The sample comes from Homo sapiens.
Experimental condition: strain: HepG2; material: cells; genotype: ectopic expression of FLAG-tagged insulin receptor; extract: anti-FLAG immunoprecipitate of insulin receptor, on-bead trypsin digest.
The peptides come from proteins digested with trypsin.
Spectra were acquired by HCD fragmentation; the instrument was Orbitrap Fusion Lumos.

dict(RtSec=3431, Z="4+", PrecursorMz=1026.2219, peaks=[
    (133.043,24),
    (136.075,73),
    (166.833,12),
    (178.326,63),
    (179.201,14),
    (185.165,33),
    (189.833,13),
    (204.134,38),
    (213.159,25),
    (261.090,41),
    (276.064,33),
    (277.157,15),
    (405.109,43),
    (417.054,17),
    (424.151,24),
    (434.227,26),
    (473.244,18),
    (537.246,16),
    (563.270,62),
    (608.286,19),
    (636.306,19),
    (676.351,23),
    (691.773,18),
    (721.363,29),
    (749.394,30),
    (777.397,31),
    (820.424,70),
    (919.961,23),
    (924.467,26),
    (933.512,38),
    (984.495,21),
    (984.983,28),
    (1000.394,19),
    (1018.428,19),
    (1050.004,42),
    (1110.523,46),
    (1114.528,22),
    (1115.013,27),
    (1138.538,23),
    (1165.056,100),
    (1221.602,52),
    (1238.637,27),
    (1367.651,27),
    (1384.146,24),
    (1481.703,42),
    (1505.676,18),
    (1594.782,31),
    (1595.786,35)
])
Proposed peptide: LVMEYLAIC[Carbamidomethyl]DEC[Carbamidomethyl]YITEMEMLLNEKGEFTIETEGK
Conf.: 99%
Modifications: carbamidomethylation on C9 and carbamidomethylation on C12; Molecular formula: C178H281N39O61S5; Monoisotopic mass: 4100.8689 Da; Share of listed intensity explained: 76%; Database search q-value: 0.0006; Source protein: Glycine--tRNA ligase (GARS1, P41250); Position in protein: 514-547; Neutral mass: 4100.858 Da; Stretches of unproven order: L1-V2, M3-E4, C9-Y13, M19-L20, G25-E26, T31-E32, G33-K34
Interpreted peaks:
133.043  imm. C(cam)
136.075  imm. Y
185.165  a2
204.134  y2
213.159  b2
261.090  int(ME)
276.064  int(C[Carbamidomethyl]D)
277.157  int(YL)
405.109  int(C[Carbamidomethyl]DE)
424.151  int(MEY)
434.227  y4
473.244  b4
563.270  y5
636.306  b5
676.351  y6
749.394  b6
777.397  y7
820.424  b7
919.961  y16^2+
924.467  y8
933.512  b8
984.495  y17^2+
1050.004  y18^2+
1110.523  y10
1114.528  y19^2+
1165.056  y20^2+
1221.602  y21^2+
1238.637  y11
1367.651  y12
1481.703  y13
1594.782  y14
1595.786  y14 isotope